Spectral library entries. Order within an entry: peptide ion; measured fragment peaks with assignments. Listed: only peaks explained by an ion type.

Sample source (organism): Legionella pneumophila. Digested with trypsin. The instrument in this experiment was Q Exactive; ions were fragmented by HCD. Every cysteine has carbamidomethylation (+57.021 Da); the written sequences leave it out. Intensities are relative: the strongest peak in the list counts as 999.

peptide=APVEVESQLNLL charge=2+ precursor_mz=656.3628
101.071 438 immonium Q
132.102 460 y1
169.097 472 b2
245.186 559 y2
326.171 768 internal PVE
397.208 380 b4
425.239 407 internal PVEV
496.276 411 b5
625.318 533 b6
822.399 396 b8-H2O
840.409 999 b8
953.493 444 b9
1067.536 387 b10
ID confidence: 0.99

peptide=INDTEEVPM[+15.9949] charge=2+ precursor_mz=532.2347
166.053 193 y1
199.108 154 y2-CH4SO
228.134 32 b2
231.097 27 internal TE
259.092 23 internal EE
263.106 999 y2
313.114 22 internal NDT-H2O
331.125 24 internal NDT
343.161 38 b3
358.161 19 internal EEV
360.140 40 internal TEE
362.174 36 y3
475.167 31 internal DTEE
684.283 19 b6-H2O
702.294 23 b6
ID confidence: 0.99

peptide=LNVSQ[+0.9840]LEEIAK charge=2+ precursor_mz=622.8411
129.102 116 y1-H2O
147.113 108 y1
200.139 136 a2
201.123 83 y2-NH3
211.108 196 b2-NH3
218.150 85 y2
228.134 999 b2
331.234 80 y3
372.176 78 internal Q[+0.9840]LE
460.277 86 y4
589.319 96 y5
702.404 164 y6
831.446 184 y7
918.478 591 y8
1017.546 320 y9
1131.588 80 y10
ID confidence: 0.99